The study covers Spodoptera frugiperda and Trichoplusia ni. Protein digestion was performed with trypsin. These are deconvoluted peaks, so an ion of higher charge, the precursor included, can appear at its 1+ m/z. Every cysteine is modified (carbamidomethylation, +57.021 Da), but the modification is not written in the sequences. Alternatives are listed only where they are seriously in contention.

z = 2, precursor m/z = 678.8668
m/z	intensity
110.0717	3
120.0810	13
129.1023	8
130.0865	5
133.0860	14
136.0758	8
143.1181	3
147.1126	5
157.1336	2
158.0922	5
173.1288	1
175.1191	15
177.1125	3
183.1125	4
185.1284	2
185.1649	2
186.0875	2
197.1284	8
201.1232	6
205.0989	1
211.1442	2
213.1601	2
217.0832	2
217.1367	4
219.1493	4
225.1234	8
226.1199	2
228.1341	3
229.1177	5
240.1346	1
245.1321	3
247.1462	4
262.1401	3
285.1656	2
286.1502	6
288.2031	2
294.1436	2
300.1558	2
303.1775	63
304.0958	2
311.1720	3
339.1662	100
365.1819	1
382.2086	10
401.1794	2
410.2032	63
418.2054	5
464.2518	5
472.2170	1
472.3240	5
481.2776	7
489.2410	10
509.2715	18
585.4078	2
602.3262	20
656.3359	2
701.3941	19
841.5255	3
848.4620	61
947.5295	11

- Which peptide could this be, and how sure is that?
  [Gln->pyro-Glu]-QLNAVFVLADQR (confident)

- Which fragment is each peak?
  120.0810 immonium F
157.1336 internal-LA-28
158.0922 y(1)-17
175.1191 y(1)
185.1284 internal-LA
185.1649 internal-VL-28
186.0875 internal-NA
197.1284 a(2)
213.1601 internal-VL
219.1493 internal-VF-28
225.1234 b(2)
228.1341 internal-LN
247.1462 internal-VF
285.1656 y(2)-18
286.1502 y(2)-17
300.1558 internal-LAD
303.1775 y(2)
311.1720 a(3)
339.1662 b(3)
382.2086 a(4)
401.1794 y(3)-17
410.2032 b(4)
418.2054 y(3)
472.2170 y(4)-17
481.2776 a(5)
489.2410 y(4)
509.2715 b(5)
602.3262 y(5)
656.3359 b(6)
701.3941 y(6)
848.4620 y(7)
947.5295 y(8)